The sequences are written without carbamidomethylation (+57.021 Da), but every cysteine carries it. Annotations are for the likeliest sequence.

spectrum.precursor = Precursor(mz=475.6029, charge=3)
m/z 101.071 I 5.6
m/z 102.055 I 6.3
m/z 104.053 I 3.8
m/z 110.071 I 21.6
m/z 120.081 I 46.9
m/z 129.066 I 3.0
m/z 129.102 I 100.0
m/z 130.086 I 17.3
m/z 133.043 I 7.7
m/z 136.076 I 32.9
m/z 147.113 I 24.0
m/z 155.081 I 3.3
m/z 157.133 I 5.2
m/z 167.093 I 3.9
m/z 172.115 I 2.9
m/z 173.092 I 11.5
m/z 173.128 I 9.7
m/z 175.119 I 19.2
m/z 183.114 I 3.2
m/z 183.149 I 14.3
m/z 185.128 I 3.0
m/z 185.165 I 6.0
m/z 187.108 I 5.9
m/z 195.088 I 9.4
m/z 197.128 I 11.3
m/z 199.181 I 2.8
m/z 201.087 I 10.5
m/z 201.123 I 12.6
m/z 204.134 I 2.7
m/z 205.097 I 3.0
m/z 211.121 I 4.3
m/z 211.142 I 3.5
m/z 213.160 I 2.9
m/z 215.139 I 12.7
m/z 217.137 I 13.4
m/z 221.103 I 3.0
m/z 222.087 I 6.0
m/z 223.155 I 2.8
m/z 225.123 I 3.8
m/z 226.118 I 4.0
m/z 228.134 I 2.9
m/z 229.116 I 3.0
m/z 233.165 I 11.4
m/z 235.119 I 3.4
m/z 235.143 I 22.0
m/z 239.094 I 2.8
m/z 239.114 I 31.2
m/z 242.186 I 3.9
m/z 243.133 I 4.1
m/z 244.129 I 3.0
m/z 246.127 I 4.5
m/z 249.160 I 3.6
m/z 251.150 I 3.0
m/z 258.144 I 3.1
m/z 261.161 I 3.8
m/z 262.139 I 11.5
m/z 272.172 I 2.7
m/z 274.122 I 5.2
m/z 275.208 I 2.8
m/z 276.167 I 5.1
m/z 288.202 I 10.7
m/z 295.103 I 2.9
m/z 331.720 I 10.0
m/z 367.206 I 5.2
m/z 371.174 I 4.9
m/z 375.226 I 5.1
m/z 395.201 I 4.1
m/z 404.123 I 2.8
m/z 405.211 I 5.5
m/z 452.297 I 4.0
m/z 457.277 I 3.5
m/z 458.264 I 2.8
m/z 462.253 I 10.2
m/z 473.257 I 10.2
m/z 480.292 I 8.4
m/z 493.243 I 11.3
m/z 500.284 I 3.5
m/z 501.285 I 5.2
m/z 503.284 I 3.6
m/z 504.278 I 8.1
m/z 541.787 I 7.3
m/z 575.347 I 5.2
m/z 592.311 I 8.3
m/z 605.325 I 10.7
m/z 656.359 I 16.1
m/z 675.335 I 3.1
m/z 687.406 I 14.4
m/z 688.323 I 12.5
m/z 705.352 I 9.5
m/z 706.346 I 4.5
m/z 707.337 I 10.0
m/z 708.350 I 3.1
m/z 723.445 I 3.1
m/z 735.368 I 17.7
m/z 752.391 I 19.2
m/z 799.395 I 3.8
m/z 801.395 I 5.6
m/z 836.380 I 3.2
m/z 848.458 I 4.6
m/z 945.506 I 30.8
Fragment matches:
y1+ 147.113
y2+ 262.139
y3+ 375.226
y4+ 462.253
y5+ 575.347
y6+ 735.368
y7+ 848.458
y8+ 945.506
y8++ 473.257
y9++ 541.787
y10++ 592.311
y11++ 656.359
b2+ 242.186
b4+ 480.292
y1-H2O+ 129.102
y1-NH3+ 130.086
y2-H2O+ 244.129
a4+ 452.297
internal KTH 367.206
internal PIC 371.174
immonium H 110.071
immonium C(cam) 133.043
Peptide call: LKTHPICLSLDK, 0.99
Chemical formula: C63H109N17O18S
Explained intensity: 36%
From protein: Bridge-like lipid transfer protein family member 3B (BLTP3B, A0JNW5)
Residues: 75-86
Precursor neutral mass: 1423.787 Da
Order taken from the database: none

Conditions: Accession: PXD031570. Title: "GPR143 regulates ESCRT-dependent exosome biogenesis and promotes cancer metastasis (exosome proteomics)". The sample material stems from Homo sapiens. Sample conditions: strain: MCF7; material: exosomes. The instrument in this experiment was Q Exactive.